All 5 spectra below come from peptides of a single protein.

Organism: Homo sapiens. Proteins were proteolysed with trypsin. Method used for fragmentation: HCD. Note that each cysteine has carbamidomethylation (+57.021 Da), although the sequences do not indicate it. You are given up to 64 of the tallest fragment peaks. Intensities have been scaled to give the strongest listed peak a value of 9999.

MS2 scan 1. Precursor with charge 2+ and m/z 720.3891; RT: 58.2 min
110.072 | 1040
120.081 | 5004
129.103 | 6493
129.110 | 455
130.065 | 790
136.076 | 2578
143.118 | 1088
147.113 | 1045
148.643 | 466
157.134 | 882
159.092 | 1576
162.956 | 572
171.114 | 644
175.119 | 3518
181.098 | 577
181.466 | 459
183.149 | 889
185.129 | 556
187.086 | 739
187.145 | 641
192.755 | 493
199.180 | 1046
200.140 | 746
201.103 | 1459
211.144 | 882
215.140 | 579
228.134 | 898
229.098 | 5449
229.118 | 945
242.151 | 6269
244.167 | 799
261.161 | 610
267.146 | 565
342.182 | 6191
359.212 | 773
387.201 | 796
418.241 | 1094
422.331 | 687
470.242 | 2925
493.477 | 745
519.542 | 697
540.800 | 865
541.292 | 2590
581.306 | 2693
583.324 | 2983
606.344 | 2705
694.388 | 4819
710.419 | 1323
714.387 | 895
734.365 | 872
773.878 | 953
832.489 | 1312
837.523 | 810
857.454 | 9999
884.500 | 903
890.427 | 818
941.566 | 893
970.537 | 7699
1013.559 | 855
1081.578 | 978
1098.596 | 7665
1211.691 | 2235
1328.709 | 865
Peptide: (ac)-WLQLYIYKDR
Estimated confidence: 99%
Labelled peaks: immonium Y 136.08, immonium W 159.09, y1 175.12, a1 201.10, b1 229.10, int LQ 242.15, b2 342.18, y3 418.24, b3 470.24, y8-H2O 2+ 540.80, y8-NH3 2+ 541.29, y4 581.31, b4 583.32, y9 2+ 606.34, y5 694.39, y6 857.45, y7 970.54, y8-NH3 1081.58, y8 1098.60, y9 1211.69

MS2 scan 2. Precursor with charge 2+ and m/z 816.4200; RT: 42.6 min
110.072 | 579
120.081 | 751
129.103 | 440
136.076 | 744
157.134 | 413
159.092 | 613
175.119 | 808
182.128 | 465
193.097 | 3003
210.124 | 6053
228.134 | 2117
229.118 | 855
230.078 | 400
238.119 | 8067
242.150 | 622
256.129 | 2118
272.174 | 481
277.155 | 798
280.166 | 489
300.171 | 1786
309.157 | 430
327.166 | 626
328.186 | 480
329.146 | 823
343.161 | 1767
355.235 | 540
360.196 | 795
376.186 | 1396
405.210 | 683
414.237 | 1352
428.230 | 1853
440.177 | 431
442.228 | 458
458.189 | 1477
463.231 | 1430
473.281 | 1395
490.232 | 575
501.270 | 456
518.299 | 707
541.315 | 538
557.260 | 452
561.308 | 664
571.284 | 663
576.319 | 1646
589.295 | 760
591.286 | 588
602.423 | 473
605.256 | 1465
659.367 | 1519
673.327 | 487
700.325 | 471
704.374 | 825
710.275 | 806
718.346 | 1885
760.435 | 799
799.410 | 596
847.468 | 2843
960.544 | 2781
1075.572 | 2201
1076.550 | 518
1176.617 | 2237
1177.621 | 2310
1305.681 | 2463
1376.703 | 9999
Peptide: (ac)-NVAETDLSTSVLGQR
Estimated confidence: 99%
Labelled peaks: y1 175.12, a2 228.13, int DL 229.12, b2-H2O 238.12, b2 256.13, b3-H2O 309.16, b3 327.17, y3 360.20, y4 473.28, b5 557.26, y7 760.44, y8 847.47, y9 960.54, y10 1075.57, y11 1176.62, y11 M+1 1177.62, y12 1305.68, y13 1376.70

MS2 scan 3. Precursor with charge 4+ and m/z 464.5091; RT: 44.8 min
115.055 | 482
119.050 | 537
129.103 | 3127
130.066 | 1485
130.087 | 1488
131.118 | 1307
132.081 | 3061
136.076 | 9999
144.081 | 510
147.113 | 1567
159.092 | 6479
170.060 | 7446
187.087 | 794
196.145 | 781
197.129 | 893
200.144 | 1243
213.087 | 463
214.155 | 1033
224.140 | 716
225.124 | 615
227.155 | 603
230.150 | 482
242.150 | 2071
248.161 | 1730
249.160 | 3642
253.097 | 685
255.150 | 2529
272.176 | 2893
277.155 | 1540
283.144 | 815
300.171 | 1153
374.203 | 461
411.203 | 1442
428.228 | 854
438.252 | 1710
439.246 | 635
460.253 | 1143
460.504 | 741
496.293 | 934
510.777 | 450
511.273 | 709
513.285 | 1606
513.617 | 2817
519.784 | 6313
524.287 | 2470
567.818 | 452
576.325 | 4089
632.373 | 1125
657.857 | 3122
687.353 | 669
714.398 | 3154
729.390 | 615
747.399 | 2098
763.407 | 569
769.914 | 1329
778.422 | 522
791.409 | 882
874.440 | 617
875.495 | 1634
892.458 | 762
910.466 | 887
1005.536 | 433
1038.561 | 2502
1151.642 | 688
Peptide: WLQLYIYKDREVTK
Estimated confidence: 99%
Labelled peaks: y1-H2O 129.10, y1-NH3 130.09, immonium Y 136.08, y1 147.11, immonium W 159.09, int LQ-CO 214.16, y2-H2O 230.15, int LQ 242.15, y2 248.16, int LY-CO 249.16, a2 272.18, int LY 277.16, b2 300.17, y6 2+ 374.20, b3-NH3 411.20, b3 428.23, y7 2+ 438.25, precursor-NH3 4+ 460.25, precursor-NH3 4+ M+1 460.50, y8-H2O 2+ 510.78, y8-NH3 2+ 511.27, y8 2+ 519.78, b4-NH3 524.29, y9 2+ 576.33, y5 632.37, y10 2+ 657.86, b5-NH3 687.35, y11 2+ 714.40, y6-H2O 729.39, y6 747.40, y12-NH3 2+ 769.91, y12 2+ 778.42, y7 875.50, y8 1038.56, y9 1151.64

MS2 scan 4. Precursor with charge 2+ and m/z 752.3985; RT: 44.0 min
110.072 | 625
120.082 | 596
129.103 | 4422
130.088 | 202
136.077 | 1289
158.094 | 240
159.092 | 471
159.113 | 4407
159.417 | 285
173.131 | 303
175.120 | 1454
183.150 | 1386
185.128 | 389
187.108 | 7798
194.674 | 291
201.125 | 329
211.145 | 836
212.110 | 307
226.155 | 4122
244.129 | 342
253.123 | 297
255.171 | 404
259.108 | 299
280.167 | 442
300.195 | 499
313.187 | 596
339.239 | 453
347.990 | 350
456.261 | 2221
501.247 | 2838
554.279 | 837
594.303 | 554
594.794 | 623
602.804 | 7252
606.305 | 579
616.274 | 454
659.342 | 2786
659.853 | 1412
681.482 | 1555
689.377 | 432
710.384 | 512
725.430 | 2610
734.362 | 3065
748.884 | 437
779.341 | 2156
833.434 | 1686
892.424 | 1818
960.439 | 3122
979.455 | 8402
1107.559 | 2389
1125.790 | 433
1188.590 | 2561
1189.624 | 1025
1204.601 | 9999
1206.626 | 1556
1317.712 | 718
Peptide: SVLPKSIYDYYR
Estimated confidence: 99%
Labelled peaks: immonium Y 136.08, y1-NH3 158.09, a2 159.11, y1 175.12, int LP-CO 183.15, b2 187.11, int SI 201.13, int LP 211.15, int PK 226.16, b3 300.20, int PKS 313.19, int LPK 339.24, y3 501.25, y8 2+ 554.28, y9 2+ 602.80, y4 616.27, y10 2+ 659.34, y5 779.34, y6 892.42, y7 979.46, y8 1107.56, y9 1204.60

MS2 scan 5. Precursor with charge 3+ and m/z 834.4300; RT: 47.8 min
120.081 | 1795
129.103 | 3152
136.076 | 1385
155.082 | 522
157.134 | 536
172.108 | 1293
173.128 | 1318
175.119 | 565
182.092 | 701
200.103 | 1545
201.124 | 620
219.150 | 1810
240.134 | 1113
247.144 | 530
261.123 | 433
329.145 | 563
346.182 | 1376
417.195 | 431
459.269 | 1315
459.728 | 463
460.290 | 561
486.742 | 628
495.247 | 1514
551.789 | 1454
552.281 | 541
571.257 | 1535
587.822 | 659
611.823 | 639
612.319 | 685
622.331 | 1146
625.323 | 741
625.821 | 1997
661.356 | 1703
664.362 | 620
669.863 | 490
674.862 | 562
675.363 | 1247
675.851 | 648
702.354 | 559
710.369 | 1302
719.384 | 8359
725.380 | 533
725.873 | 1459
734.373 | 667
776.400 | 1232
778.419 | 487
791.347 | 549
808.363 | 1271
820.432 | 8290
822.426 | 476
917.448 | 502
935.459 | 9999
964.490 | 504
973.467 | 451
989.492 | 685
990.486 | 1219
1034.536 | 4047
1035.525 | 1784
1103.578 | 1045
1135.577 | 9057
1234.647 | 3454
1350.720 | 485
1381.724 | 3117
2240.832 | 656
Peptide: QAEKMGYKAIFVTVDTPYLGNR
Estimated confidence: 90%
Labelled peaks: immonium F 120.08, immonium Y 136.08, a2 172.11, int VT-CO 173.13, y1 175.12, b2-H2O 182.09, b2 200.10, int VT 201.12, int FV-CO 219.15, int FV 247.14, int PY 261.12, b3 329.15, y3 346.18, int TVDT 417.20, y4 459.27, b8-H2O 2+ 459.73, int KAIF 460.29, b9-H2O 2+ 495.25, b10-H2O 2+ 551.79, b10-NH3 2+ 552.28, b5-NH3 571.26, y5 622.33, b11-H2O 2+ 625.32, b11-NH3 2+ 625.82, b12-H2O 2+ 674.86, y6-NH3 702.35, y6 719.38, b13-H2O 2+ 725.38, b13-NH3 2+ 725.87, b7-NH3 791.35, b7 808.36, y7 820.43, y8-H2O 917.45, y8 935.46, b9-H2O 989.49, y9 1034.54, y10 1135.58, y11 1234.65, y12 1381.72

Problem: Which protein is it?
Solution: 2-Hydroxyacid oxidase 1 (HAO1, Q9UJM8).

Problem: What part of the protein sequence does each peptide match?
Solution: SVLPKSIYDYYR (17-28), NVAETDLSTSVLGQR (56-70), WLQLYIYKDR (128-137), WLQLYIYKDREVTK (128-141), QAEKMGYKAIFVTVDTPYLGNR (146-167).

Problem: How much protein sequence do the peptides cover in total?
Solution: The peptides include 63 of the 370 residues of the protein (17%).